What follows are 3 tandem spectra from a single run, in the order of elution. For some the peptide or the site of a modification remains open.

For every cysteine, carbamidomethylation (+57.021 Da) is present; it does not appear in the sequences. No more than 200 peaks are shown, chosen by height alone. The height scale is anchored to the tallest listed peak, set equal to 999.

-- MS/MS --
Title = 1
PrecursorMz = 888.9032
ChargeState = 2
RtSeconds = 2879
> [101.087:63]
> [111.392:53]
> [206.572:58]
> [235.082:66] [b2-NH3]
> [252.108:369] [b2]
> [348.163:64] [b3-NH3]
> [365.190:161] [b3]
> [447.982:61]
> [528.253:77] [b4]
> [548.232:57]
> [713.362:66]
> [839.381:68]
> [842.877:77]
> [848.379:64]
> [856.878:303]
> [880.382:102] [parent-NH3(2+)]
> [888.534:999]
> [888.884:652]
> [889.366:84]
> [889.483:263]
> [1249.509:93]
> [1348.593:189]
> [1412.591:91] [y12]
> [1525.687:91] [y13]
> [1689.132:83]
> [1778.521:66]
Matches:
1. NHLYNM[Oxidation]ADIDEGVNR - tentative
Neutral mass: 1775.792 Da

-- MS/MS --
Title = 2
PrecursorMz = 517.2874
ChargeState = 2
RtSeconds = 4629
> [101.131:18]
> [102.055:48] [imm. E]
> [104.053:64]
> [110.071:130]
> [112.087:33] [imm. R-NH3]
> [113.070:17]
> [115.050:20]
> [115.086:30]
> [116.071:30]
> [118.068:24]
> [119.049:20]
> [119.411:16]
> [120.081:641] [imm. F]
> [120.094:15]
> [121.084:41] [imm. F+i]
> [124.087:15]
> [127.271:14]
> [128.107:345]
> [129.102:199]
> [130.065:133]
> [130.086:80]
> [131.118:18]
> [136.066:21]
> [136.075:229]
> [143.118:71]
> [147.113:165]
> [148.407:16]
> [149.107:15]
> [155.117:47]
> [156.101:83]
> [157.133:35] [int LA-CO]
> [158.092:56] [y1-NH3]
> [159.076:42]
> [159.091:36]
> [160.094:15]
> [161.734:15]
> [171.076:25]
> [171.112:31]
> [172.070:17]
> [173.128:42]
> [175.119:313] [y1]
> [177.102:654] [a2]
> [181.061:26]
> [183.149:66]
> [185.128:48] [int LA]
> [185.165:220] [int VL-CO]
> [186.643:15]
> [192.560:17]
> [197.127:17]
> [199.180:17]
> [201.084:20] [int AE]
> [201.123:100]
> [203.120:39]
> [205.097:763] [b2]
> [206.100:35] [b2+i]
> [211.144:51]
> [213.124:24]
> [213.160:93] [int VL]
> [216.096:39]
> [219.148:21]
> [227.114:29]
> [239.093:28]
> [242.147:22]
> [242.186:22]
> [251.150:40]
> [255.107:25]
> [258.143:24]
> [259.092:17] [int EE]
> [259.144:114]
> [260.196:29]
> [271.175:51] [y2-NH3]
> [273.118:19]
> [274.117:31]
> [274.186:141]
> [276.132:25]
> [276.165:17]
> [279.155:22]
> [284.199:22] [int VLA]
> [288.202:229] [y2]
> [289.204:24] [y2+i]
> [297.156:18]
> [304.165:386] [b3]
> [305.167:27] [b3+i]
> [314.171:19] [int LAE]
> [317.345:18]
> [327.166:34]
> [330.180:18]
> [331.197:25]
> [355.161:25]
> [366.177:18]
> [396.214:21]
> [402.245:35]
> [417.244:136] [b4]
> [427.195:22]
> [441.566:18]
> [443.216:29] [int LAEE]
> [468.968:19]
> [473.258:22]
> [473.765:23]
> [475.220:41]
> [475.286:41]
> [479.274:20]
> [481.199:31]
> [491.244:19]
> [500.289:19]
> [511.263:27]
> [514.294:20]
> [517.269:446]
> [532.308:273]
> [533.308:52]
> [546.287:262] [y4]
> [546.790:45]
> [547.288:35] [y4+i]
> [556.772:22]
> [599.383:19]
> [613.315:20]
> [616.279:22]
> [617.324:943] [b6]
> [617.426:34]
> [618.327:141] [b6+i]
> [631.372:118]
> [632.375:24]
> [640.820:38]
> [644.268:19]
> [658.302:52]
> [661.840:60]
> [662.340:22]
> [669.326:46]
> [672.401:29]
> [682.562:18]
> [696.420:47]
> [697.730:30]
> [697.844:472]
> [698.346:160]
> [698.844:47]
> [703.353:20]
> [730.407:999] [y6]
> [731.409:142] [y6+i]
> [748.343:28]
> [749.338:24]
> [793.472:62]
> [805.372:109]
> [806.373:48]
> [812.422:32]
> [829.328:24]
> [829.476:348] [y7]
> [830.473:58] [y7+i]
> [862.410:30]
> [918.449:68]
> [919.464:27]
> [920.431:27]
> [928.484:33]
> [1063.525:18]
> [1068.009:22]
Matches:
1. GFVLAEELR - firm
Elemental formula: C47H76N12O14; Theoretical neutral mass: 1032.5604 Da; Bond coverage: 7 of 8; Neutral mass: 1032.560 Da; Order not fixed by the main ion series: G1-F2
Probable second peptide in the scan: KEDIDGFLVGGASLK/3 at m/z 516.95, with 147.11 y1, 258.14 b2, 260.20 y2, 475.29 y5, 532.31 y6, 631.37 y7, 658.30 b6, 805.37 b7, 918.45 b8

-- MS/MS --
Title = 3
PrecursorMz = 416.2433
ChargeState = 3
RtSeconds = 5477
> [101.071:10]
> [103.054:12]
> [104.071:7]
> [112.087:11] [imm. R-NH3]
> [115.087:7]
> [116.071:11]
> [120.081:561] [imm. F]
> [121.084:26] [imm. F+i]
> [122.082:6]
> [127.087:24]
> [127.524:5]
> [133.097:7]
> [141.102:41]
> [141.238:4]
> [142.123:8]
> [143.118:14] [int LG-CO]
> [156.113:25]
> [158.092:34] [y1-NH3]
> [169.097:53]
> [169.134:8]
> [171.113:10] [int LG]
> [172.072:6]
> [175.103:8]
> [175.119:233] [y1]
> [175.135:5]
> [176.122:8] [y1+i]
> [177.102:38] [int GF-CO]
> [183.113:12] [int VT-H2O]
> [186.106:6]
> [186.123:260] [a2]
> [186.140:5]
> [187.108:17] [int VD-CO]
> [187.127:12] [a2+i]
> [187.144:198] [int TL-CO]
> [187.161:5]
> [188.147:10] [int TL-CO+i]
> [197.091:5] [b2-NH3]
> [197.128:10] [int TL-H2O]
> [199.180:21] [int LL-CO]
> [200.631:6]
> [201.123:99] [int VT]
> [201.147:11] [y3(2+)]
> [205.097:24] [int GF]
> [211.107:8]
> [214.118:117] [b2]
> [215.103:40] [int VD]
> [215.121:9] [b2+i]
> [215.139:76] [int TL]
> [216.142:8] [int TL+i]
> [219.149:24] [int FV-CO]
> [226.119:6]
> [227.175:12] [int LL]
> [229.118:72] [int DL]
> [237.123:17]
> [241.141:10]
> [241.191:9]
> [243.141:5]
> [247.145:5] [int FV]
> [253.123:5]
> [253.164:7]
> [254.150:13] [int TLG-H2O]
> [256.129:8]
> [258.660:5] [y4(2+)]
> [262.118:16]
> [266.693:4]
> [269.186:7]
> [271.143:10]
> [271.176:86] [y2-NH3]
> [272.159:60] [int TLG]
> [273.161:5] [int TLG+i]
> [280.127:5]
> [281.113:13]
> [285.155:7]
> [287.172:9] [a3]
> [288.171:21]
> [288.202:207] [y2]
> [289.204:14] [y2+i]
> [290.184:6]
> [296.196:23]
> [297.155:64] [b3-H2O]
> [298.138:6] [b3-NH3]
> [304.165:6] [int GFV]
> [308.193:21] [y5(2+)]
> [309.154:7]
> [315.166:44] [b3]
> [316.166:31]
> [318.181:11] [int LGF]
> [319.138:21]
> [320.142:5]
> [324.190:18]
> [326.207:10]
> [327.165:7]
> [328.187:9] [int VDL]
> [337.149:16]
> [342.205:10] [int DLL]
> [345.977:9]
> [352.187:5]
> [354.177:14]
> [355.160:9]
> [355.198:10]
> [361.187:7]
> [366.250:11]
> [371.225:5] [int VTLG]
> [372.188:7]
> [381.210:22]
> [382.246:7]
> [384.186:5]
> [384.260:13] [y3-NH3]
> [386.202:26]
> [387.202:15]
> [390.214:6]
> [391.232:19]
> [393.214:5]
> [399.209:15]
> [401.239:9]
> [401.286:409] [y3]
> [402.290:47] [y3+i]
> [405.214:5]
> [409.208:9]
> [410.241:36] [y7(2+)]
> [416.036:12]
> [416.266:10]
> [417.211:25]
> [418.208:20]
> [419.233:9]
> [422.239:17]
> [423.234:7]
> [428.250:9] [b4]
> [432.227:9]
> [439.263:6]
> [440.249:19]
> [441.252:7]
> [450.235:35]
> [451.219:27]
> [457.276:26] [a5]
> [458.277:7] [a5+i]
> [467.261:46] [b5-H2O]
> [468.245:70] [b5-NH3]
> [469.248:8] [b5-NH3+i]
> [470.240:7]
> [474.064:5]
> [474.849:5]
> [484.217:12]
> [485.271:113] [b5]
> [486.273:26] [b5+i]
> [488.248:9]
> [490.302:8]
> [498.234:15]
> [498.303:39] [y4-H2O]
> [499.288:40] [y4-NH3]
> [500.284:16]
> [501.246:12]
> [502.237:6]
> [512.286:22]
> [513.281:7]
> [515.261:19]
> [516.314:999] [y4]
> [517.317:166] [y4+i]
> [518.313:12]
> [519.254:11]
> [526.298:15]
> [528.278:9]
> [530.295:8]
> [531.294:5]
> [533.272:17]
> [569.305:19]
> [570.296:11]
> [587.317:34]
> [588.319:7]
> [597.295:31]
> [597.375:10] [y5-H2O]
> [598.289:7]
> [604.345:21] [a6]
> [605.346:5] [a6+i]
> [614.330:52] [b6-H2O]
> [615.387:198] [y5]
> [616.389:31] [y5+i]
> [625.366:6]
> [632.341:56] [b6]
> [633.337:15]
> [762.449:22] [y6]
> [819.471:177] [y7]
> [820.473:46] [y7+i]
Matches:
1. NVTLGFVDLLR - firm
Elemental formula: C57H95N15O16; Theoretical neutral mass: 1245.7081 Da; Bond coverage: 9 of 10; Neutral mass: 1245.708 Da; Order not fixed by the main ion series: N1-V2

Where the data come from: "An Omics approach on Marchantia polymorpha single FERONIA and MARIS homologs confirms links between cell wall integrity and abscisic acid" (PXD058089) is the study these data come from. Sample: Marchantia polymorpha. The sample: run type: fraction series; material: thallus with rhizoids; pooled conditions: Tak-1, Tak-2, Mpfer-1, Mpmri-1; extract: strong cation exchange fractionation; fraction: SCX fraction 8. Enzyme used for proteolysis: trypsin. Acquisition details: instrument Q Exactive Plus, fragmentation HCD.